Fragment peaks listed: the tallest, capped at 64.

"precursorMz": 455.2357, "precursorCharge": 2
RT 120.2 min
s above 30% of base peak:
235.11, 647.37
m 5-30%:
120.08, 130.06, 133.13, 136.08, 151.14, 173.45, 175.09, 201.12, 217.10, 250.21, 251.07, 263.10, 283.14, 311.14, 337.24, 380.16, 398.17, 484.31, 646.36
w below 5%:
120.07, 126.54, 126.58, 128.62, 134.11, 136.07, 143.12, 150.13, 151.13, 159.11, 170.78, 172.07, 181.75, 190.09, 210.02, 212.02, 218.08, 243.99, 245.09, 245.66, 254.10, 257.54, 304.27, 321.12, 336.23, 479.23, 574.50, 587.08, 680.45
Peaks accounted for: immonium F at 120.08 | y1-H2O at 133.13 | y1-NH3 at 134.11 | immonium Y at 136.08 | y1 at 151.14 | a2 at 235.11 | b2-H2O at 245.09 | y2 at 250.21 | b2 at 263.10 | int. FY-CO at 283.14 | int. FY at 311.14 | y3 at 337.24 | a3 at 398.17 | y4 at 484.31 | y5 at 647.37
Sequence: DFYFSVK[+4.0251]
Confidence: very strong
Not ruled out: none in contention
Modified residues: a SILAC label on K7; Error: -1.5 ppm; Explained intensity: 71%; Cleavages seen: 5 of 6; Source protein: H/ACA ribonucleoprotein complex subunit 1 (GAR1, Q9NY12); Position in protein: 122-128; Measured neutral mass: 908.457 Da

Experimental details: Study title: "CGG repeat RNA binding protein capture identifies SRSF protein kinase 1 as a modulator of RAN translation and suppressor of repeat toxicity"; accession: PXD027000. The sample was obtained from Homo sapiens. The sample: strain: HEK293T; material: cells; extract: FLAG pull-down of PP7-tagged RNA. Proteins were proteolysed with trypsin. The instrument was Orbitrap Fusion, and the fragmentation method was HCD.